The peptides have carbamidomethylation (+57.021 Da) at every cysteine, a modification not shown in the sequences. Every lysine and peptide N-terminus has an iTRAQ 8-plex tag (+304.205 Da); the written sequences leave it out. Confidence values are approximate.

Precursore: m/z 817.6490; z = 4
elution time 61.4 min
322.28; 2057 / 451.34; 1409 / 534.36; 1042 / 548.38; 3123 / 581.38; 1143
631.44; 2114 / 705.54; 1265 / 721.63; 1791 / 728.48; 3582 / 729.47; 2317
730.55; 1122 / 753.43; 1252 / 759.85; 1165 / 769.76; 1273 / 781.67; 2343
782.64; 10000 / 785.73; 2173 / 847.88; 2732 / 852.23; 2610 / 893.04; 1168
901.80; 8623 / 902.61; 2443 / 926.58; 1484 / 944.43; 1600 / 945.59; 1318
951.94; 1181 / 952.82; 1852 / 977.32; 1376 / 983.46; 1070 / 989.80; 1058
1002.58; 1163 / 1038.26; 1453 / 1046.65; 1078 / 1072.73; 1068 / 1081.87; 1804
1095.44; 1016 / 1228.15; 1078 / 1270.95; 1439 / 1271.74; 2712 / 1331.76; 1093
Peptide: GQVTLYEHNNELVTGNSYESPPPDFR (90%)
Mods: only the fixed ones
Theoretical neutral mass: 3266.5787 Da
Matched intensity: 35%
Bond coverage: 9 of 25
Observed mass: 3266.567 Da
Residues whose order the peaks leave open: G1-E7, H8-L12, G15-Y18, E19-S20, P23-D24, F25-R26
Matched peaks: 322.28 = y2 | 534.36 = y4 | 631.44 = y5 | 728.48 = y6 | 944.43 = y8 | 548.38 = b7^2 | 852.23 = b12^2 | 901.80 = b13^2 | 951.94 = b14^2 | 1270.95 = b20^2 | 926.58 = y8-H2O

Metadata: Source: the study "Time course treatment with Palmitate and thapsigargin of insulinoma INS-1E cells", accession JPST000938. Organism of origin: Rattus rattus. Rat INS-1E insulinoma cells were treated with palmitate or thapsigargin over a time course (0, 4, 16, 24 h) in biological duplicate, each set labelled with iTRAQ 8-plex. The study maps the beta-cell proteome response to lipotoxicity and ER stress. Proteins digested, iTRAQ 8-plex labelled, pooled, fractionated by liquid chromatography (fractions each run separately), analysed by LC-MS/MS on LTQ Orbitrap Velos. Sample details: material: INS-1E insulinoma cells; strain: INS-1E. The peptides come from proteins digested with trypsin. Fragmentation by CID; spectra measured on LTQ Orbitrap Velos. MS2 resolution: low (0.5 m/z tolerance).